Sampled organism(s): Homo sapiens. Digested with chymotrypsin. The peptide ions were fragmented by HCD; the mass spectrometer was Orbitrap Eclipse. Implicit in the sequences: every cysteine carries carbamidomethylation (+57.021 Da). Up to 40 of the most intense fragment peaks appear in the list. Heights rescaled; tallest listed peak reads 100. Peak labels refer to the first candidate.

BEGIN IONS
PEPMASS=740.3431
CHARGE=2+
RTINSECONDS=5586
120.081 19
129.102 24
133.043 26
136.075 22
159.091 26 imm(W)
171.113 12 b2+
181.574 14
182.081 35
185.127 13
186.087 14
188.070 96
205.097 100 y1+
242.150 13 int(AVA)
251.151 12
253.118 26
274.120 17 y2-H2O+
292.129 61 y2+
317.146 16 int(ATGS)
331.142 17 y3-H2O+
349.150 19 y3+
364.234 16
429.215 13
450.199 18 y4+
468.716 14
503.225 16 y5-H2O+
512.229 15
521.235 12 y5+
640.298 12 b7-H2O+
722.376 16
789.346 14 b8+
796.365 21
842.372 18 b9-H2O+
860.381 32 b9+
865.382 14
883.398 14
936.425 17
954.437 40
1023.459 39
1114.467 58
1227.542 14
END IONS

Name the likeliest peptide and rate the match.
LGVTDDGMAVATGSW
ID confidence: 0.99

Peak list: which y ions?
y1, y2, y3, y4 and y5.

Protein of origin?
Guanine nucleotide-binding protein G(I)/G(S)/G(T) subunit beta-2 (GNB2, P62879), residues 318 to 332; number of other genes with the same peptide: 2.